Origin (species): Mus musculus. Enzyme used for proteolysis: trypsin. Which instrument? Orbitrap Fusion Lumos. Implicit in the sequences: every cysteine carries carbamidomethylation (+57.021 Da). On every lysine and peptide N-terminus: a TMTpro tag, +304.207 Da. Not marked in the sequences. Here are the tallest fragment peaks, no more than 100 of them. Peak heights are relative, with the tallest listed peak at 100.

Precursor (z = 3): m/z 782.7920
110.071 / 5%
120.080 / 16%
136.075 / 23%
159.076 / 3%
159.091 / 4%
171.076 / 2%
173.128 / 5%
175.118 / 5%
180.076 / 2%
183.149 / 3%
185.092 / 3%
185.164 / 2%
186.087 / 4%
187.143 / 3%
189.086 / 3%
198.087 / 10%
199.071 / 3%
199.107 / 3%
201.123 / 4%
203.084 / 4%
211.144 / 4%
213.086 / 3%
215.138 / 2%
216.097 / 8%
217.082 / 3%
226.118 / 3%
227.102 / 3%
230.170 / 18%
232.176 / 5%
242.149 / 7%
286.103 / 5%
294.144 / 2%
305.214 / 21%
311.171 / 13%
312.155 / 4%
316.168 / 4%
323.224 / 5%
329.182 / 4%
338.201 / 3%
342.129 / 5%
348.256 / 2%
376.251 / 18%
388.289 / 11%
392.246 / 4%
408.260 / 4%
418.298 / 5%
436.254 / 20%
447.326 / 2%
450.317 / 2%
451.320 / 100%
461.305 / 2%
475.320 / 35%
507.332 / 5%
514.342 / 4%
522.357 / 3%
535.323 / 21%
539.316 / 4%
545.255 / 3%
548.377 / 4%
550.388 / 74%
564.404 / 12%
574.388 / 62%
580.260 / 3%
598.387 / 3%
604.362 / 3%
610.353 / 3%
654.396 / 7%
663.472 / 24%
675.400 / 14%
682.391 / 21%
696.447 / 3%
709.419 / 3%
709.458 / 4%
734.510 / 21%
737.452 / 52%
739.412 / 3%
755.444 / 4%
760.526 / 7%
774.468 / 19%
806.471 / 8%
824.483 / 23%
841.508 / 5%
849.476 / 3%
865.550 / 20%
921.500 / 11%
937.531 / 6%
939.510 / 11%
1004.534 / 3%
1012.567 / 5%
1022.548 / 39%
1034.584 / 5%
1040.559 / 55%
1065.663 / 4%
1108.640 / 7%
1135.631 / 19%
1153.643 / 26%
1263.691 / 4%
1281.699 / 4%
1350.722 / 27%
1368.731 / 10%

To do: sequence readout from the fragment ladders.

At charge 3+, a precursor m/z of 782.7920 gives a neutral mass of 2345.354 Da.

Starting from water plus a proton (19.018), the y series reads from the C-terminus:
y1 451.320: +432.302 = K(+304.21)
y2 550.388: +99.068 = V
y3 663.472: +113.084 = L/I
y4 734.510: +71.038 = A
y5 865.550: +131.040 = M
y7 1065.663: +200.113 = maybe L/I + S, or T + V; order not shown
Step from the last y ion to MH+: 1280.70 = a stretch of undetermined residues

b ions: N-terminus first, starting mass one proton (1.007):
b1 376.251: +375.244 = A with the terminal +304.21
b2 475.320: +99.069 = V
b3 574.388: +99.068 = V
b4 737.452: +163.064 = Y
b5 824.483: +87.031 = S
b6 939.510: +115.027 = a gap consistent with D
b7 1040.559: +101.049 = T
b8 1153.643: +113.084 = L/I
b9 1281.699: +128.056 = Q
b10 1368.731: +87.032 = S

Given the precursor mass, the b ion at 1368.731 and the y ion at 865.550 break bonds that are 113.09 apart: L/I

These singly charged ions give only part of the sequence: AVVYS{115.027}TLQSLMALVK. Mass does not tell L from I, so L stands for either.

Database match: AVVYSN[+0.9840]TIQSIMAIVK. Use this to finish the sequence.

N[+0.9840] accounts for the 115.027 gap (calc. 115.027).
Total: 2345.353 Da calculated, 2345.354 Da from the precursor.

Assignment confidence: almost certain, 99%
Ion assignments: [(136.075, "imm Y"), (173.128, "SI-CO internal"), (187.143, "TI-CO internal"), (189.086, "N[+0.9840]T-CO internal"), (198.087, "QS-H2O internal"), (199.071, "N[+0.9840]T-H2O internal"), (201.123, "SI internal"), (203.084, "MA internal"), (215.138, "TI internal"), (216.097, "QS internal"), (217.082, "N[+0.9840]T internal"), (242.149, "IQ internal"), (305.214, "cleaved tag"), (311.171, "IQS-H2O internal"), (316.168, "IMA internal"), (329.182, "IQS internal"), (348.256, "a1"), (376.251, "b1"), (447.326, "a2"), (451.320, "y1"), (475.320, "b2"), (550.388, "y2"), (574.388, "b3"), (663.472, "y3"), (709.458, "a4"), (734.510, "y4"), (737.452, "b4"), (806.471, "b5-H2O"), (824.483, "b5"), (865.550, "y5"), (921.500, "b6-H2O"), (939.510, "b6"), (1012.567, "a7"), (1022.548, "b7-H2O"), (1040.559, "b7"), (1065.663, "y7"), (1135.631, "b8-H2O"), (1153.643, "b8"), (1263.691, "b9-H2O"), (1281.699, "b9"), (1350.722, "b10-H2O"), (1368.731, "b10")]